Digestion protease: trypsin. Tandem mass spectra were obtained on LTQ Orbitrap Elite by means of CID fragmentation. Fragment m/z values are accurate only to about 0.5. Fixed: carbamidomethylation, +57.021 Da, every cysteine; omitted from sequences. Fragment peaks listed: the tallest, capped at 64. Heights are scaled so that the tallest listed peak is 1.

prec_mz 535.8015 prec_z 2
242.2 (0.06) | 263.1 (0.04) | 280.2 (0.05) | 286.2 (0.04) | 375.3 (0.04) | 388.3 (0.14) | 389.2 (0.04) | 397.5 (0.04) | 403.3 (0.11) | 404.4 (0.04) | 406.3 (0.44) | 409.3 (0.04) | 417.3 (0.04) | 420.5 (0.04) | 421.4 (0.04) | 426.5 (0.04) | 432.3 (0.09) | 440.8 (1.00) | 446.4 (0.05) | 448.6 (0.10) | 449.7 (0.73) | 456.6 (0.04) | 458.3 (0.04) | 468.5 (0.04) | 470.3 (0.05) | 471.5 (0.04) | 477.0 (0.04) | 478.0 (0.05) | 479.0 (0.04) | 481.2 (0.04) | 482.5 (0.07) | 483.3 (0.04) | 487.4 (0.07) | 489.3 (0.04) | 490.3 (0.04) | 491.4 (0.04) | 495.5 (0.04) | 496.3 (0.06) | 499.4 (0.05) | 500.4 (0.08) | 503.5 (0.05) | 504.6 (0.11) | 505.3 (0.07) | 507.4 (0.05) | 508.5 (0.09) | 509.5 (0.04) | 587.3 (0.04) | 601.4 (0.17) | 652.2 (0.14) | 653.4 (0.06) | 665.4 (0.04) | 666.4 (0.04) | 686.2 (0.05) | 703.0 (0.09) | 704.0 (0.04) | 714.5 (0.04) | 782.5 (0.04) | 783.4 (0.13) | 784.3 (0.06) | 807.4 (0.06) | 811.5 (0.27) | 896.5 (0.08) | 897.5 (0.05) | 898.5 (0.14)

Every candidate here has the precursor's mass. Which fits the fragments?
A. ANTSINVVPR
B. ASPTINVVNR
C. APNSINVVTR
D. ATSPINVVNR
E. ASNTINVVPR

The answer is ATSPINVVNR, option D.

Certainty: 99%
Peak identities: 440.8 (y8-18(2+)), 449.7 (y8(2+)), 406.3 (y7(2+)), 811.5 (y7), 601.4 (y5), 388.3 (y3), 898.5 (y8), 896.5 (b9), 487.4 (y4), 242.2 (b3-18), 897.5 (b9 isotope), 389.2 (y3 isotope), 714.5 (y6), 782.5 (b8), 665.4 (b7-18)